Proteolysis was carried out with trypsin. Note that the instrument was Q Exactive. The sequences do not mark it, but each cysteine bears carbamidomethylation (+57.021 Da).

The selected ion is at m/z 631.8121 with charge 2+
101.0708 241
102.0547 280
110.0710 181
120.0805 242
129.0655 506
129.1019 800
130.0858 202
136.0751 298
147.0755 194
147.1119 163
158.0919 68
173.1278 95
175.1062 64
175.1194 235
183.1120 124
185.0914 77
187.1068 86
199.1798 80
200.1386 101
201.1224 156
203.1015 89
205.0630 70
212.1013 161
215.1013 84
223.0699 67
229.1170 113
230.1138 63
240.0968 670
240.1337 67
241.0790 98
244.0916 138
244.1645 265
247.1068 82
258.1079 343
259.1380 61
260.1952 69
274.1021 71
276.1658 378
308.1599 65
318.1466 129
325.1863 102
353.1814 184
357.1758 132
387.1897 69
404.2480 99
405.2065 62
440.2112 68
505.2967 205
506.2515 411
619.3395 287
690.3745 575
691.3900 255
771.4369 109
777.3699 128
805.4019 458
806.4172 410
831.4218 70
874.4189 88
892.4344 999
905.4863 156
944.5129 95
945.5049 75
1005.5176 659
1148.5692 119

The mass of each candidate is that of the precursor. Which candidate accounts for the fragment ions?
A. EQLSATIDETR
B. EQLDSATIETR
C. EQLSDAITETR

Option C. Matches among the b and y ions: 7 for A, 8 for B and 10 for C.

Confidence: 99%
Fragment matches: immonium Q (101.07), a1 (102.05), y1-NH3 (158.09), int(LS-CO) (173.13), y1 (175.12), int(LS-H2O) (183.11), int(LS) (201.12), a2 (230.11), b2-H2O (240.10), b2-NH3 (241.08), b2 (258.11), y2-NH3 (259.14), int(SDA) (274.10), y2 (276.17), b3-H2O (353.18), y3 (405.21), b4-H2O (440.21), y4 (506.25), y5 (619.34), y6 (690.37), y7 (805.40), y8-H2O (874.42), y8 (892.43), y9 (1005.52)